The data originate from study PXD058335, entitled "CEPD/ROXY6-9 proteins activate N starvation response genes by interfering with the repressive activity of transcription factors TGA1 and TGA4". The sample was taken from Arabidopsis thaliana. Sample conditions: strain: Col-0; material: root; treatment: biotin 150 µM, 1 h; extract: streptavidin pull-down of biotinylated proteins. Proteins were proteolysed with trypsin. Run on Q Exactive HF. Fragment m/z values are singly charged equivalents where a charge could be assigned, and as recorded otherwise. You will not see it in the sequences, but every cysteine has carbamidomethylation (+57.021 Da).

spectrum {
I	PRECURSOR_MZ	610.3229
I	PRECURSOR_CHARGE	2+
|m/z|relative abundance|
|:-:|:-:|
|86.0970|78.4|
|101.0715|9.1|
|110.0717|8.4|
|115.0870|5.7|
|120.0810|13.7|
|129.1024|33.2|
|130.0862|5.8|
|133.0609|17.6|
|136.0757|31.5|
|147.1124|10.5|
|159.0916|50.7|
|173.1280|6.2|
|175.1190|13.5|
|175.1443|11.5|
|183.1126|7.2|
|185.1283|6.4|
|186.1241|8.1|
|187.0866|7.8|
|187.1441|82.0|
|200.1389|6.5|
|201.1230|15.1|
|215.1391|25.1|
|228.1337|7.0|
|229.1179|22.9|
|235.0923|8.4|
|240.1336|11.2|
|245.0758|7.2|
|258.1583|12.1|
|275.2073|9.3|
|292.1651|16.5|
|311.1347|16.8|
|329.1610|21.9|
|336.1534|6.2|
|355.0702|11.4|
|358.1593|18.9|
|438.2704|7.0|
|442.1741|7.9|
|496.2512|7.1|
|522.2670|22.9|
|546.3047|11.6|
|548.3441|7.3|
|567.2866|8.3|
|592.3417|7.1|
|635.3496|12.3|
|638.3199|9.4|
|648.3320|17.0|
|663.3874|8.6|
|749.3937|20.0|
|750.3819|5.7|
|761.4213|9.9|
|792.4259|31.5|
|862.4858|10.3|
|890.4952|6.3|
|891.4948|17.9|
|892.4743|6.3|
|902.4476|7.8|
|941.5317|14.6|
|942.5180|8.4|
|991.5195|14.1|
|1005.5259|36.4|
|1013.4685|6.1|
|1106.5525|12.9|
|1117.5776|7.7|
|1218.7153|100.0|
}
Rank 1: IDELNIAFER (confidence 0.90)
Mods: none; Molecular formula: C54H86N14O18; Backbone bonds with an ion: 7 of 9
Annotated peaks: 175.1190: y1, 522.2670: y4, 635.3496: y5, 749.3937: y6, 862.4858: y7, 991.5195: y8, 1106.5525: y9, 229.1179: b2, 358.1593: b3, 201.1230: a2, 86.0970: immonium L/I, 120.0810: immonium F
Likely also present: AAWVEAFQVAK, charge 2, m/z 610.33; its peaks: 147.1124: y1, 329.1610: b3, 592.3417: y5, 792.4259: y7, 891.4948: y8